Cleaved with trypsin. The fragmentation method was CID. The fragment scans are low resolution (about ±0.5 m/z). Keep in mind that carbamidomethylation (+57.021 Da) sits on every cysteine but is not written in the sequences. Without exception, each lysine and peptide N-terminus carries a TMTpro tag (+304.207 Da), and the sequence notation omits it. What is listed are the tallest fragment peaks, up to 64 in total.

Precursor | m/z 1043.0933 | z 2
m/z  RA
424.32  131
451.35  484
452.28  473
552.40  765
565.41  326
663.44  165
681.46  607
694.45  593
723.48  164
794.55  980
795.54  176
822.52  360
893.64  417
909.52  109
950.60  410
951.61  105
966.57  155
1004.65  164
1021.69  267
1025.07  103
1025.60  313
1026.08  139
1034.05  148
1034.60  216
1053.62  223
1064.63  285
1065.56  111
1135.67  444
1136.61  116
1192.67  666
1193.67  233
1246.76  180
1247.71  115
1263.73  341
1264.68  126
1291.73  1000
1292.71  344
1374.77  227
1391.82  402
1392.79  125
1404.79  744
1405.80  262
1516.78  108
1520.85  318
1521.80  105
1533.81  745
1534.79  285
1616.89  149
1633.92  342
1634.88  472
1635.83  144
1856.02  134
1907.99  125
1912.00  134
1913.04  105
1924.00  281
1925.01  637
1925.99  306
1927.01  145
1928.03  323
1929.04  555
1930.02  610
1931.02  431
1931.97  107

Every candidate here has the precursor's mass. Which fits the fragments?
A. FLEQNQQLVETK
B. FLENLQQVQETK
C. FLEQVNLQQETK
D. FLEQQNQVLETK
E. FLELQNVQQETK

D

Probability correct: 99%
Annotation:
424.32 → a1
451.35 → y1
552.40 → y2
565.41 → b2
663.44 → y3-H2O
681.46 → y3
694.45 → b3
794.55 → y4
795.54 → y4 M+1
822.52 → b4
893.64 → y5
950.60 → b5
951.61 → b5 M+1
1004.65 → y6-NH3
1021.69 → y6
1034.05 → precursor-H2O++
1064.63 → b6
1065.56 → b6 M+1
1135.67 → y7
1136.61 → y7 M+1
1192.67 → b7
1193.67 → b7 M+1
1246.76 → y8-NH3
1247.71 → y8-NH3 M+1
1263.73 → y8
1264.68 → y8 M+1
1291.73 → b8
1292.71 → b8 M+1
1374.77 → y9-NH3
1391.82 → y9
1392.79 → y9 M+1
1404.79 → b9
1405.80 → b9 M+1
1516.78 → b10-NH3
1520.85 → y10
1521.80 → y10 M+1
1533.81 → b10
1534.79 → b10 M+1
1616.89 → b11-H2O or y11-NH3
1633.92 → y11
1634.88 → b11
1635.83 → b11 M+1